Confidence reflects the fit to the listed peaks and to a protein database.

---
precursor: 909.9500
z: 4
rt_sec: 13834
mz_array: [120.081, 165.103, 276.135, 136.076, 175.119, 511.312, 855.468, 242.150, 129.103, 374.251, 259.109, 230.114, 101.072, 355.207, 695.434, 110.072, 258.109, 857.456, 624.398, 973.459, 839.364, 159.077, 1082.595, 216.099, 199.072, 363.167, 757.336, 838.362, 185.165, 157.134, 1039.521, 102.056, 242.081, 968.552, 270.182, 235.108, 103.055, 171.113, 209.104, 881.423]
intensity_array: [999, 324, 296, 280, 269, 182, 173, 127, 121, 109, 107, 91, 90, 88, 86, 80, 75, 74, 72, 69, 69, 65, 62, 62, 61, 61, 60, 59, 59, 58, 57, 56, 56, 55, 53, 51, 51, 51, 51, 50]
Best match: (carb)-FQSAAIGALQEASEAYLVGLFEDTNLC(cam)AIHAKR - 90%
Mods: carbamylation on the N-terminus and carbamidomethylation on C27; Molecular formula: C160H250N44O51S; Calculated monoisotopic mass: 3635.8042 Da; Precursor mass error: -9.2 ppm; Backbone bonds with an ion: 8 of 32; Organism: Homo sapiens; Observed mass: 3635.771 Da; Order not fixed by the main ion series: F1-T24, A31-K32
Peak labels: 175.12 -> y1, 374.25 -> y3, 511.31 -> y4, 624.40 -> y5, 695.43 -> y6, 855.47 -> y7, 968.55 -> y8, 1082.60 -> y9, 159.08 -> internal SA, 171.11 -> internal IG, 209.10 -> internal HA, 216.10 -> internal QS, 230.11 -> internal SAA, 235.11 -> internal AY, 242.15 -> internal LQ, 258.11 -> internal QE, 270.18 -> internal LVG, 101.07 -> imm. Q, 102.06 -> imm. E, 110.07 -> imm. H, 120.08 -> imm. F, 136.08 -> imm. Y

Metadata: The sample is from Homo sapiens. Sample details: material: peripheral blood mononuclear cells; treatment: untreated control; extract: nuclear proteins; method: Q Exactive LC-MS/MS. Proteolytic enzyme: trypsin. Acquired with HCD fragmentation.